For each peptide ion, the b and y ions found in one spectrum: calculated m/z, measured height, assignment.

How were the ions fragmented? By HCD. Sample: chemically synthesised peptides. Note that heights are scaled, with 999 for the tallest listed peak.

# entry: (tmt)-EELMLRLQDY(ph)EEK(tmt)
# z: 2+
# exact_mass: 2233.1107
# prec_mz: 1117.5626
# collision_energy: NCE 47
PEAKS
#1 mz 488.255 intens 999 = b2
#2 mz 601.339 intens 839 = b3
#3 mz 732.380 intens 739 = b4
#4 mz 359.213 intens 500 = b1
#5 mz 845.464 intens 300 = b5
#6 mz 376.276 intens 290 = y1
#7 mz 505.318 intens 110 = y2
#8 mz 1001.565 intens 110 = b6
#9 mz 634.361 intens 70 = y3
#10 mz 1357.735 intens 70 = b9
END

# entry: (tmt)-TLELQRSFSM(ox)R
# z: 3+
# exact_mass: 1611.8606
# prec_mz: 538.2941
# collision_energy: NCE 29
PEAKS
#1 mz 573.345 intens 999 = b3
#2 mz 520.769 intens 709 = y8 2+
#3 mz 175.119 intens 310 = y1
#4 mz 646.364 intens 300 = b9 2+
#5 mz 719.882 intens 300 = b10 2+
#6 mz 485.798 intens 290 = b6 2+
#7 mz 643.287 intens 190 = y5
#8 mz 686.429 intens 190 = b4
#9 mz 602.848 intens 170 = b8 2+
#10 mz 444.302 intens 160 = b2
#11 mz 529.314 intens 110 = b7 2+
#12 mz 331.218 intens 90 = b1
#13 mz 556.255 intens 90 = y4
#14 mz 409.186 intens 80 = y3
#15 mz 814.487 intens 70 = b5
#16 mz 641.832 intens 50 = y10 2+
#17 mz 322.154 intens 40 = y2
#18 mz 400.198 intens 30 = y6 2+
END

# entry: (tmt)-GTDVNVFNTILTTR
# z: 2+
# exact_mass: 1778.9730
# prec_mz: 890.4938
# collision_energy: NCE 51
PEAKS
#1 mz 503.266 intens 999 = b3
#2 mz 716.378 intens 729 = b5
#3 mz 175.119 intens 280 = y1
#4 mz 602.335 intens 250 = b4
#5 mz 815.446 intens 140 = b6
#6 mz 287.192 intens 130 = b1
#7 mz 388.239 intens 100 = b2
#8 mz 276.167 intens 60 = y2
#9 mz 377.214 intens 40 = y3
#10 mz 490.298 intens 30 = y4
#11 mz 962.514 intens 30 = b7
#12 mz 1076.557 intens 20 = b8
END

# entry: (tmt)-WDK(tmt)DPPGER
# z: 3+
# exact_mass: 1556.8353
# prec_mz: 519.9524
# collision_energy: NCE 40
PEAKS
#1 mz 555.289 intens 999 = y5
#2 mz 502.284 intens 709 = b4 2+
#3 mz 175.119 intens 200 = y1
#4 mz 531.276 intens 110 = b2
#5 mz 444.771 intens 50 = b3 2+
#6 mz 458.236 intens 50 = y4
#7 mz 416.250 intens 30 = b1
#8 mz 550.811 intens 30 = b5 2+
#9 mz 627.848 intens 20 = b7 2+
#10 mz 361.183 intens 10 = y3
#11 mz 514.290 intens 10 = y7 2+
#12 mz 692.369 intens 10 = b8 2+
#13 mz 1003.561 intens 10 = b4
END

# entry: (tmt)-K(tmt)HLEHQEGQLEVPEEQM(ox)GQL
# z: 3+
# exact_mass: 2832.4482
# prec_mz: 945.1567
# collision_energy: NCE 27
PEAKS
#1 mz 944.028 intens 999 = b12 2+
#2 mz 894.494 intens 549 = b11 2+
#3 mz 947.414 intens 270 = y8
#4 mz 773.431 intens 120 = b9 2+
#5 mz 829.973 intens 120 = b10 2+
#6 mz 1057.076 intens 80 = b14 2+
#7 mz 1121.597 intens 80 = b15 2+
#8 mz 1185.626 intens 70 = b16 2+
#9 mz 680.891 intens 60 = b7 2+
#10 mz 464.217 intens 40 = y4
#11 mz 616.369 intens 30 = b6 2+
#12 mz 1046.482 intens 30 = y9
#13 mz 260.160 intens 20 = y2
#14 mz 552.340 intens 20 = b5 2+
#15 mz 592.276 intens 20 = y5
#16 mz 709.401 intens 20 = b8 2+
#17 mz 966.614 intens 20 = b4
#18 mz 1259.144 intens 20 = b17 2+
#19 mz 1287.655 intens 20 = b18 2+
#20 mz 317.182 intens 10 = y3
#21 mz 483.810 intens 10 = b4 2+
#22 mz 587.428 intens 10 = b1
END

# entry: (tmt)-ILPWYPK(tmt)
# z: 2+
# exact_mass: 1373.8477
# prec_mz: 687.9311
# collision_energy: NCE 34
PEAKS
#1 mz 473.328 intens 999 = y2
#2 mz 456.338 intens 989 = b2
#3 mz 343.254 intens 879 = b1
#4 mz 919.524 intens 360 = y5
#5 mz 636.392 intens 180 = y3
#6 mz 376.276 intens 90 = y1
#7 mz 902.534 intens 80 = b5
#8 mz 1032.608 intens 80 = y6
#9 mz 739.470 intens 60 = b4
#10 mz 460.266 intens 50 = y5 2+
#11 mz 516.808 intens 40 = y6 2+
#12 mz 822.471 intens 40 = y4
#13 mz 553.391 intens 20 = b3
END

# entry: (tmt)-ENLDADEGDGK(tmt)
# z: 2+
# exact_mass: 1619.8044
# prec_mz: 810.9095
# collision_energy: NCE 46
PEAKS
#1 mz 433.297 intens 999 = y2
#2 mz 359.213 intens 939 = b1
#3 mz 473.256 intens 859 = b2
#4 mz 701.367 intens 759 = b4
#5 mz 887.431 intens 270 = b6
#6 mz 586.340 intens 210 = b3
#7 mz 376.276 intens 200 = y1
#8 mz 734.388 intens 170 = y5
#9 mz 605.346 intens 160 = y4
#10 mz 548.324 intens 70 = y3
#11 mz 772.404 intens 70 = b5
#12 mz 920.452 intens 70 = y7
#13 mz 849.415 intens 50 = y6
#14 mz 1035.479 intens 40 = y8
#15 mz 1188.522 intens 40 = b9
#16 mz 1016.473 intens 30 = b7
END

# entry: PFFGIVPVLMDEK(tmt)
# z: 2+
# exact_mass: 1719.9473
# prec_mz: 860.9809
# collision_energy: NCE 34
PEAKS
#1 mz 1060.591 intens 999 = y7
#2 mz 449.218 intens 400 = b4
#3 mz 505.318 intens 280 = y2
#4 mz 562.302 intens 250 = b5
#5 mz 245.128 intens 240 = b2
#6 mz 376.276 intens 230 = y1
#7 mz 1159.659 intens 170 = y8
#8 mz 864.470 intens 120 = y5
#9 mz 392.197 intens 110 = b3
#10 mz 620.345 intens 110 = y3
#11 mz 661.371 intens 100 = b6
#12 mz 751.386 intens 100 = y4
#13 mz 963.538 intens 50 = y6
END

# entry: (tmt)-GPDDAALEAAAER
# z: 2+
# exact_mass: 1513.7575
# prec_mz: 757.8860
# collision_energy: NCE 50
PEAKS
#1 mz 614.298 intens 999 = b4
#2 mz 175.119 intens 929 = y1
#3 mz 756.373 intens 619 = b6
#4 mz 685.335 intens 549 = b5
#5 mz 287.192 intens 360 = b1
#6 mz 499.271 intens 360 = b3
#7 mz 517.273 intens 280 = y5
#8 mz 901.474 intens 110 = y9
#9 mz 869.457 intens 100 = b7
#10 mz 304.162 intens 90 = y2
#11 mz 375.199 intens 90 = y3
#12 mz 446.236 intens 90 = y4
#13 mz 998.499 intens 50 = b8
#14 mz 646.315 intens 30 = y6
#15 mz 759.400 intens 30 = y7
#16 mz 1016.501 intens 30 = y10
#17 mz 384.244 intens 20 = b2
#18 mz 830.437 intens 20 = y8
#19 mz 1069.536 intens 10 = b9
END

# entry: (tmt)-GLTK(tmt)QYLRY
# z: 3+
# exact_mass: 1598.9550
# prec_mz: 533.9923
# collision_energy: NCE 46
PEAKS
#1 mz 429.794 intens 999 = b4 2+
#2 mz 493.824 intens 909 = b5 2+
#3 mz 287.192 intens 480 = b1
#4 mz 400.276 intens 440 = b2
#5 mz 501.323 intens 340 = b3
#6 mz 575.355 intens 310 = b6 2+
#7 mz 451.266 intens 200 = y3
#8 mz 631.897 intens 150 = b7 2+
#9 mz 614.330 intens 140 = y4
#10 mz 742.388 intens 140 = y5
#11 mz 338.182 intens 110 = y2
#12 mz 182.081 intens 70 = y1
END

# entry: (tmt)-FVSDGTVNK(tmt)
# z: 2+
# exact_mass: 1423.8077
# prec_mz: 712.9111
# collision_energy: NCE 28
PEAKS
#1 mz 678.366 intens 999 = b4
#2 mz 747.456 intens 956 = y5
#3 mz 377.239 intens 652 = b1
#4 mz 476.307 intens 478 = b2
#5 mz 490.319 intens 304 = y2
#6 mz 949.515 intens 282 = y7
#7 mz 376.276 intens 261 = y1
#8 mz 1048.584 intens 195 = y8
#9 mz 563.339 intens 152 = b3
#10 mz 589.387 intens 109 = y3
#11 mz 836.435 intens 87 = b6
#12 mz 862.483 intens 87 = y6
#13 mz 935.504 intens 87 = b7
#14 mz 735.387 intens 43 = b5
END

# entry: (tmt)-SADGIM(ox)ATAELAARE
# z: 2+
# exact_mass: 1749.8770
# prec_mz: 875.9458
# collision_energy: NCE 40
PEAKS
#1 mz 503.266 intens 999 = b3
#2 mz 673.372 intens 400 = b5
#3 mz 560.288 intens 390 = b4
#4 mz 317.202 intens 360 = b1
#5 mz 559.320 intens 290 = y5
#6 mz 759.400 intens 210 = y7
#7 mz 388.239 intens 180 = b2
#8 mz 931.484 intens 160 = y9
#9 mz 446.236 intens 90 = y4
#10 mz 860.447 intens 90 = y8
#11 mz 304.162 intens 70 = y2
#12 mz 375.199 intens 70 = y3
#13 mz 802.419 intens 70 = b14 2+
#14 mz 688.362 intens 40 = y6
#15 mz 820.407 intens 40 = b6
#16 mz 891.444 intens 20 = b7
#17 mz 1063.529 intens 20 = b9
#18 mz 1192.572 intens 20 = b10
#19 mz 148.060 intens 10 = y1
END